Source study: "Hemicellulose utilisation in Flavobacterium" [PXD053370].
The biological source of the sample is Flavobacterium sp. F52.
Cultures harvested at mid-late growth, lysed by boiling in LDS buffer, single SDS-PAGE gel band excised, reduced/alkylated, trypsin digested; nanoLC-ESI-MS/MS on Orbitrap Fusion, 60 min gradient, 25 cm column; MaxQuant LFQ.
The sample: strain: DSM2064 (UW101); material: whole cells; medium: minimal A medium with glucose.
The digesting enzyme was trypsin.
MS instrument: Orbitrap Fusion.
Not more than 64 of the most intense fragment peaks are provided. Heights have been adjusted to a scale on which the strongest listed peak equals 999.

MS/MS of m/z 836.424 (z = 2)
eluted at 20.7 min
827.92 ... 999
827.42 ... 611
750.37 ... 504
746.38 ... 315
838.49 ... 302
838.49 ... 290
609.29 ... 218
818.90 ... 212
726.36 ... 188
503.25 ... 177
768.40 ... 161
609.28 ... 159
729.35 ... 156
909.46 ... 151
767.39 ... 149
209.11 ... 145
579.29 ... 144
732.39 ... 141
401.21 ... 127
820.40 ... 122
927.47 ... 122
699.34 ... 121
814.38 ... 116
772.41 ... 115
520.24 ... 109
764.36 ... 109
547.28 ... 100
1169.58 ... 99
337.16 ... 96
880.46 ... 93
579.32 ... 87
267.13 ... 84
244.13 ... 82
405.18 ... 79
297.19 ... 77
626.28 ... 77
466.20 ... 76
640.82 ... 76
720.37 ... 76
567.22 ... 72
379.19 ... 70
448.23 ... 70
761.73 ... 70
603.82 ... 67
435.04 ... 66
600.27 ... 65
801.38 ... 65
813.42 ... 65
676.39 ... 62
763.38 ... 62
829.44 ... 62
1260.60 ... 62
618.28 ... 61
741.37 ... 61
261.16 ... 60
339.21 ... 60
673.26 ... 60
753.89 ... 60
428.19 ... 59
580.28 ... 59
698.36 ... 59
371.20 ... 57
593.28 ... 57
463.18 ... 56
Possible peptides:
  HAGAELFSLKDNQNK [99%]
Explained intensity: 44%; Cleavages seen: 9 of 14; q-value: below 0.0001
Fragment assignments: b2 209.11, y2-17 244.13, internal LF 261.16, b4 337.16, y3-18 371.20, b5 466.20, y4 503.25, y9^2+ 547.28, b6 579.29, y5-18 600.27, y10^2+ 603.82, y5 618.28, a7 698.36, b7 726.36, y6-17 729.35, y13^2+ 732.39, y6 746.38, b14^2+ 763.38, p-18^2+ 827.42, p-17^2+ 827.92, b11 1169.58